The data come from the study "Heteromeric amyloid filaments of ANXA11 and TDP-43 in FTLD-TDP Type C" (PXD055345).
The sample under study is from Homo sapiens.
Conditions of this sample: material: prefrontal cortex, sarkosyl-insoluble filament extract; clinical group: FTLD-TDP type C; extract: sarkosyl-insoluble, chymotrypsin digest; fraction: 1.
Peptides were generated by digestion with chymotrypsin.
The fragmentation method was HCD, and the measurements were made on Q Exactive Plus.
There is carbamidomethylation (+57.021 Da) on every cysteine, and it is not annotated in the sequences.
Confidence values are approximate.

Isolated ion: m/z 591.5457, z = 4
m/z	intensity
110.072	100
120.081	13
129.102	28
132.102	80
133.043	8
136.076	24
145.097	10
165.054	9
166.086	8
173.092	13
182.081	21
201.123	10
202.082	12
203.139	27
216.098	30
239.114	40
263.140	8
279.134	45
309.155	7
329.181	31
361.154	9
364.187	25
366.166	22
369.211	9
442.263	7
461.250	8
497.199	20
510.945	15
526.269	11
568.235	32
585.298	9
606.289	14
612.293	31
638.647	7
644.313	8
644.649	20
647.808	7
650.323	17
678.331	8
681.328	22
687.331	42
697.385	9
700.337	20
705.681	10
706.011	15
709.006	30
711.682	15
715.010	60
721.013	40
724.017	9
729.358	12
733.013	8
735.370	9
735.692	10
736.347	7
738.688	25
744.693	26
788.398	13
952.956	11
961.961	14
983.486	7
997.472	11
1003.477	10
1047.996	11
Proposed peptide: HTEEAPALDAARARDTEPQTAL
Est. probability: 90%
Runners-up: none
Calculated monoisotopic mass: 2362.1513 Da | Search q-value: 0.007 | Protein match: IQ motif and SEC7 domain-containing protein 1 (IQSEC1, Q6DN90) | Location: 264-285 | Taxon: Homo sapiens | Residues the ladder does not order: H1-T2, P6-E17
Fragment assignments: 132.10 y1, 203.14 y2, 239.11 b2, 497.20 b4, 568.24 b5, 612.29 b17^3, 644.65 b18^3, 687.33 b19^3, 721.01 b20^3, 744.69 b21^3, 110.07 H immonium